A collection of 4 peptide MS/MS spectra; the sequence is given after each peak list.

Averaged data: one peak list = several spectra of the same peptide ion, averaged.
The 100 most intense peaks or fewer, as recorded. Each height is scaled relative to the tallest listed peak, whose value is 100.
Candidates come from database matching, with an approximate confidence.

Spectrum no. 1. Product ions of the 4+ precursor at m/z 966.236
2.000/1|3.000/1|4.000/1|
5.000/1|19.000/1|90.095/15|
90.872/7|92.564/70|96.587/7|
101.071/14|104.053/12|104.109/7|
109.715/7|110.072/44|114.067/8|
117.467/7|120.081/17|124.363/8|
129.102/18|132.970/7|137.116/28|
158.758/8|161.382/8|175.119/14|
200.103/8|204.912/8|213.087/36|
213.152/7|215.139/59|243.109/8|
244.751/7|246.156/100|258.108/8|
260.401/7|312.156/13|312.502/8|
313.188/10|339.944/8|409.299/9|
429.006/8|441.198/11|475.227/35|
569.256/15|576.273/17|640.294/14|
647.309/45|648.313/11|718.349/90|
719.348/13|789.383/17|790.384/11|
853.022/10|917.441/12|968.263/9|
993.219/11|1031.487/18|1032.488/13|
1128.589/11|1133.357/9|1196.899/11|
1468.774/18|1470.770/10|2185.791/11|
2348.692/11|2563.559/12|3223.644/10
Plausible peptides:
  IELGEIDRVMQALPDVEQAVTHACVINQAAATGGDAR (confidence 90%)
Molecular formula: C162H269N49O56S2
Peak annotations: 175.119 -> y1; 246.156 -> y2; 475.227 -> y5; 576.273 -> y6; 647.309 -> y7; 718.349 -> y8; 789.383 -> y9; 917.441 -> y10; 1031.487 -> y11; 1468.774 -> b13; 215.139 -> a2; 200.103 -> QA internal; 213.087 -> PD internal; 243.109 -> NQ internal; 258.108 -> EQ internal; 312.156 -> PDV internal; 313.188 -> QAL internal; 441.198 -> PDVE internal; 569.256 -> PDVEQ internal; 640.294 -> PDVEQA internal; 101.071 -> Q immonium; 104.053 -> M immonium; 110.072 -> H immonium; 648.313 -> y7 13C; 719.348 -> y8 13C; 790.384 -> y9 13C; 1032.488 -> y11 13C

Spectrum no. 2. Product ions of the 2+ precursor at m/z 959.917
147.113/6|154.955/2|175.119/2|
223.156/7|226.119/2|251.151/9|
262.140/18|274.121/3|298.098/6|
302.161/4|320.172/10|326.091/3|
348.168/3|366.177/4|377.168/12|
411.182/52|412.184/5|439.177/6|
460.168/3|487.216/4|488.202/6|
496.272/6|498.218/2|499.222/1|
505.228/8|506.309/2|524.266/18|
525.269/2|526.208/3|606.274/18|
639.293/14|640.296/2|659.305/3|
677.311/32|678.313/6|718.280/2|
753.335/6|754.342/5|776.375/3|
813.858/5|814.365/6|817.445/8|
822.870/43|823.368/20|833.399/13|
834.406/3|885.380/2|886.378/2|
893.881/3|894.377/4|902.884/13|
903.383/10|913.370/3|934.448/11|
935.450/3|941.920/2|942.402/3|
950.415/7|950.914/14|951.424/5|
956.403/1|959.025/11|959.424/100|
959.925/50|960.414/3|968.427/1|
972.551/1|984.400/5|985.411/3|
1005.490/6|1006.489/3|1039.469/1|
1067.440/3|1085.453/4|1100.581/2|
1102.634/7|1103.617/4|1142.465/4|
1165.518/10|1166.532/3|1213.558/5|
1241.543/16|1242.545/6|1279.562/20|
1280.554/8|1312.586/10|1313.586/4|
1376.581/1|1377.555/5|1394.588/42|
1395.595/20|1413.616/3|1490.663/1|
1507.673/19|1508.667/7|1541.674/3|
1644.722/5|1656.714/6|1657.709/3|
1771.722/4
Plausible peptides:
  IC[Carbamidomethyl]HLN[Deamidated]N[Deamidated]C[Carbamidomethyl]ATGVATQDDK (confidence 99%)
Molecular formula: C76H123N23O31S2
Peak annotations: 147.113 -> y1; 262.140 -> y2; 377.168 -> y3; 505.228 -> y4; 606.274 -> y5; 677.311 -> y6; 776.375 -> y7; 833.399 -> y8; 934.448 -> y9; 1005.490 -> y10; 1165.518 -> y11; 274.121 -> b2; 411.182 -> b3; 524.266 -> b4; 639.293 -> b5; 487.216 -> y4-H2O; 488.202 -> y4-NH3; 659.305 -> y6-H2O; 1377.555 -> y13-H2O; 894.377 -> y16-H2O^2; 496.272 -> a4; 950.914 -> p-H2O^2; 959.925 -> p^2; 223.156 -> HL-CO internal; 251.151 -> HL internal; 298.098 -> C[Carbamidomethyl]H internal; 366.177 -> HLN[Deamidated] internal; 460.168 -> TQDD internal; 526.208 -> C[Carbamidomethyl]HLN[Deamidated] internal; 412.184 -> b3 13C; 525.269 -> b4 13C; 640.296 -> b5 13C; 678.313 -> y6 13C; 834.406 -> y8 13C; 935.450 -> y9 13C; 951.424 -> p-H2O^2 13C; 960.414 -> p^2 13C; 1006.489 -> y10 13C; 1166.532 -> y11 13C

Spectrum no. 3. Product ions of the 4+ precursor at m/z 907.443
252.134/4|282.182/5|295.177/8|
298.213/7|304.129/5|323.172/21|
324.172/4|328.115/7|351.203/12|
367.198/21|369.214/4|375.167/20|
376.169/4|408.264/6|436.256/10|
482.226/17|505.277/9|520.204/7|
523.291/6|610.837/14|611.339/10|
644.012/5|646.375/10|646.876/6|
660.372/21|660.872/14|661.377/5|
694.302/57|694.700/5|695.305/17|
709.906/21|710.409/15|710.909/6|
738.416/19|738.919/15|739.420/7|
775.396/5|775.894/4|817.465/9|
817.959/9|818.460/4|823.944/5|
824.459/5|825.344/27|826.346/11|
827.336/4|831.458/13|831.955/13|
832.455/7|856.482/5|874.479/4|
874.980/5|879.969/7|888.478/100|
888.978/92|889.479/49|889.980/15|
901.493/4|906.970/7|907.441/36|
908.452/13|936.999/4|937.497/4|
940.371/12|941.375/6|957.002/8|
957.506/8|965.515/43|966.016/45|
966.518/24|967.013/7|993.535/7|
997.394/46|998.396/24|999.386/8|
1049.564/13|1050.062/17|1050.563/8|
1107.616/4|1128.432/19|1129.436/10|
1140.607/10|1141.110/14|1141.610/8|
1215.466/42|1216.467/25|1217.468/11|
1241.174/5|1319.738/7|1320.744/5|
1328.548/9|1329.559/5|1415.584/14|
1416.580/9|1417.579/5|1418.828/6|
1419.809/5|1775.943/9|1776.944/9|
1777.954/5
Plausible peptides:
  IIAVGHQHHLNVVGWN[Deamidated]PGPALSISMGDMPDDGYK (confidence 99%)
Molecular formula: C161H244N44O48S2
Peak annotations: 367.198 -> y3; 482.226 -> y4; 694.302 -> y6; 825.344 -> y7; 940.371 -> y8; 997.394 -> y9; 1128.432 -> y10; 1215.466 -> y11; 1328.548 -> y12; 1415.584 -> y13; 298.213 -> b3; 856.482 -> b8; 993.535 -> b9; 610.837 -> b11^2; 1319.738 -> b12; 660.372 -> b12^2; 709.906 -> b13^2; 738.416 -> b14^2; 831.458 -> b15^2; 879.969 -> b16-H2O^2; 957.002 -> b18-H2O^2; 1241.174 -> b24-H2O^2; 907.441 -> p^4; 252.134 -> PGP internal; 282.182 -> PAL internal; 323.172 -> PGPA internal; 328.115 -> PDD internal; 369.214 -> PALS internal; 436.256 -> PGPAL internal; 523.291 -> PGPALS internal; 324.172 -> PGPA internal 13C; 611.339 -> b11^2 13C; 660.872 -> b12^2 13C; 661.377 -> b12^2 13C2; 695.305 -> y6 13C; 710.409 -> b13^2 13C; 710.909 -> b13^2 13C2; 738.919 -> b14^2 13C; 739.420 -> b14^2 13C2; 826.346 -> y7 13C; 827.336 -> y7 13C2; 831.955 -> b15^2 13C; 832.455 -> b15^2 13C2; 941.375 -> y8 13C; 957.506 -> b18-H2O^2 13C; 998.396 -> y9 13C; 999.386 -> y9 13C2; 1129.436 -> y10 13C; 1216.467 -> y11 13C; 1217.468 -> y11 13C2; 1320.744 -> b12 13C; 1329.559 -> y12 13C; 1416.580 -> y13 13C; 1417.579 -> y13 13C2

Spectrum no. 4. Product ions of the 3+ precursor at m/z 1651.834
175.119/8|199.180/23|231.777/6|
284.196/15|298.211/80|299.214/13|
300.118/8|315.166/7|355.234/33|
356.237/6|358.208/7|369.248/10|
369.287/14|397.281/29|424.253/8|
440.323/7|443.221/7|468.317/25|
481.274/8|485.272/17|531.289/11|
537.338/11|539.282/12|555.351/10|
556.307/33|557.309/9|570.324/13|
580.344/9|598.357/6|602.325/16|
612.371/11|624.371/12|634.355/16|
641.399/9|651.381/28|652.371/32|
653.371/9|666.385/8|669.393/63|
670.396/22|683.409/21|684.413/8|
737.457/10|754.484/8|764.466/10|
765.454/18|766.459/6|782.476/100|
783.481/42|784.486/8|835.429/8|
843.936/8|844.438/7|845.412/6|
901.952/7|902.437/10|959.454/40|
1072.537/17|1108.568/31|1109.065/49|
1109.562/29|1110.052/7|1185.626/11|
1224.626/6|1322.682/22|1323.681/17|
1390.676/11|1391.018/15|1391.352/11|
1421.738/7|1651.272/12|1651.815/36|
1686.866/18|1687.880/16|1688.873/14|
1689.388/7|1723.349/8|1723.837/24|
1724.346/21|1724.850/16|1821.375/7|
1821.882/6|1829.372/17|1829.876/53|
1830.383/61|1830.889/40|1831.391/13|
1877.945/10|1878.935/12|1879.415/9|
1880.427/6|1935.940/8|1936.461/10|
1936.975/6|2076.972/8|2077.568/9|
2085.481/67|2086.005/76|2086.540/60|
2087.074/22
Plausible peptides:
  IAVASNIPSDIVPDC[Carbamidomethyl]TVVDLSGQILC[Carbamidomethyl]PGFIDQHVHLIGGGGEAGPTTR (confidence 90%)
Molecular formula: C215H346N60O70S2
Peak annotations: 175.119 -> y1; 531.289 -> y5; 602.325 -> y6; 845.412 -> y9; 902.437 -> y10; 959.454 -> y11; 1072.537 -> y12; 1185.626 -> y13; 1322.682 -> y14; 1421.738 -> y15; 1686.866 -> y17; 843.936 -> y17^2; 1108.568 -> y22^2; 284.196 -> b3; 355.234 -> b4; 556.307 -> b6; 669.393 -> b7; 835.429 -> y17-NH3^2; 1829.876 -> y35-H2O^2; 424.253 -> b5-H2O; 539.282 -> b6-NH3; 651.381 -> b7-H2O; 652.371 -> b7-NH3; 641.399 -> a7; 1651.815 -> p^3; 300.118 -> PSD internal; 315.166 -> SNI internal; 356.237 -> b4 13C; 557.309 -> b6 13C; 653.371 -> b7-NH3 13C; 670.396 -> b7 13C; 844.438 -> y17^2 13C; 1109.065 -> y22^2 13C; 1109.562 -> y22^2 13C2; 1110.052 -> y22^2 13C3; 1323.681 -> y14 13C; 1687.880 -> y17 13C; 1688.873 -> y17 13C2; 1830.383 -> y35-H2O^2 13C; 1830.889 -> y35-H2O^2 13C2; 1831.391 -> y35-H2O^2 13C3

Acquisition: The sample was taken from Escherichia coli. The experiment used HCD for fragmentation.